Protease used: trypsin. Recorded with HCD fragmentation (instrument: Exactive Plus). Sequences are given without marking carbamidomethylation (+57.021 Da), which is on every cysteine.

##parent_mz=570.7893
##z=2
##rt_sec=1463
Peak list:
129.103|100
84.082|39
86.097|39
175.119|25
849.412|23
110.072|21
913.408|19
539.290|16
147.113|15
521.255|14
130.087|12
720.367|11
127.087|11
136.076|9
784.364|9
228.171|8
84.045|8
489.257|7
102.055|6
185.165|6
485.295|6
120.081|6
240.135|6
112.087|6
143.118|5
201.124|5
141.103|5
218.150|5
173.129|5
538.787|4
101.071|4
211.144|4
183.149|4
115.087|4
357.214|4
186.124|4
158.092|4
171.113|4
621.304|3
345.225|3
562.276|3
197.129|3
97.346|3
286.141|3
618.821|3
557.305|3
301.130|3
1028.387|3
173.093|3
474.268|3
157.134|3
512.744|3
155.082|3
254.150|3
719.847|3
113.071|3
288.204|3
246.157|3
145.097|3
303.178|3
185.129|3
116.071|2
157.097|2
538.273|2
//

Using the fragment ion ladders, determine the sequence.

Charge 2+ and m/z 570.7893 put the neutral mass of the precursor at 1139.564 Da.

y ions read from the C-terminal end; the starting point is water plus a proton (19.018):
y1 175.119: +156.101 = R
y2 246.157: +71.038 = A
y3 345.225: +99.068 = V
y4 474.268: +129.043 = E
y5 621.304: +147.036 = M(+15.99)
y6 784.364: +163.060 = Y
y7 913.408: +129.044 = E
Remaining mass between the last y ion and MH+: 227.16 = a gap (could be K + V, in either order)

With a proton (1.007) as the starting point, the b ladder from the N-terminus reads:
b2 228.171: +227.164 = a gap (could be K + V, in either order)
b3 357.214: +129.043 = E

The steps fix <gap 227.164>EYM[+15.9949]EVAR, where a mass stands for residues that they leave open.

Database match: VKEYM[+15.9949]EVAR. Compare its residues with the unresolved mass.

227.164 Da is VK, whose residues add up to 227.163.
Calculated mass 1139.564 Da; observed 1139.564 Da.

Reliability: secure
Identified fragments:
  84.05 imm E-H2O
  84.08 imm K-NH3
  102.06 imm E
  112.09 imm R-NH3
  136.08 imm Y
  158.09 y1-NH3+
  175.12 y1+
  211.14 b2-NH3+
  228.17 b2+
  246.16 y2+
  345.23 y3+
  357.21 b3+
  474.27 y4+
  489.26 y8-CH4SO++
  512.74 y8-NH3++
  521.26 y8++
  538.79 p-CH4SO++
  557.31 y5-CH4SO+
  562.28 p-NH3++
  621.30 y5+
  720.37 y6-CH4SO+
  784.36 y6+
  849.41 y7-CH4SO+
  913.41 y7+